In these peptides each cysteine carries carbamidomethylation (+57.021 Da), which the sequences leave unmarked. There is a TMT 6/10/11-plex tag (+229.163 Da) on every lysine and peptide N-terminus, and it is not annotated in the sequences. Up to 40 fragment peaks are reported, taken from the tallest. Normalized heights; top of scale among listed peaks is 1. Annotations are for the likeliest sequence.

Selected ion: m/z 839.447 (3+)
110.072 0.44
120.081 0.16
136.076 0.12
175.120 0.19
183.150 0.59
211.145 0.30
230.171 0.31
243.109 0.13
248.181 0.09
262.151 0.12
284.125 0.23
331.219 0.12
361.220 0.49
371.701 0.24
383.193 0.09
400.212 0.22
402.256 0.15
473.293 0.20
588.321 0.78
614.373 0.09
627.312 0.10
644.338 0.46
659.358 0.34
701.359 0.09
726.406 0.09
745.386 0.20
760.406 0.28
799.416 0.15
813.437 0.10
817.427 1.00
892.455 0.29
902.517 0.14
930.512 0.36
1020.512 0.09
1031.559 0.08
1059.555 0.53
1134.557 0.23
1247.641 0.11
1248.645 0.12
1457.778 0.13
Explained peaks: y1 (175.120), y2 (262.151), y3 (361.220), y6 (644.338), y7 (745.386), y8 (892.455), y9 (1020.512), y10 (1134.557), y11 (1247.641), y13 (1457.778), b1 (331.219), b2 (402.256), b3 (473.293), b4 (588.321), b5 (659.358), b6 (760.406), b7 (817.427), b8 (930.512), b9 (1059.555), y6-NH3 (627.312), b7-H2O (799.416), a8 (902.517), a9 (1031.559), internal PI-CO (183.150), internal PI (211.145), internal NQ (243.109), internal PAN(+0.98) (284.125), internal PAN(+0.98)V (383.193), imm. F (120.081), intact tag (230.171), y11 13C (1248.645)
Match: TAADATGLQ(+0.98)PILNQFTPAN(+0.98)VSR
Est. probability: 99%
Modified residues: deamidation on Q9 and deamidation on N19
Bonds covered: 18 of 21
Source protein: Integrin alpha-V (Itgav, P43406)
Stretches of unproven order: P10-I11, P17-N19

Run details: The biological source of the sample is Mus musculus. Experimental condition: strain: C57BL/6J; material: pancreatic islets.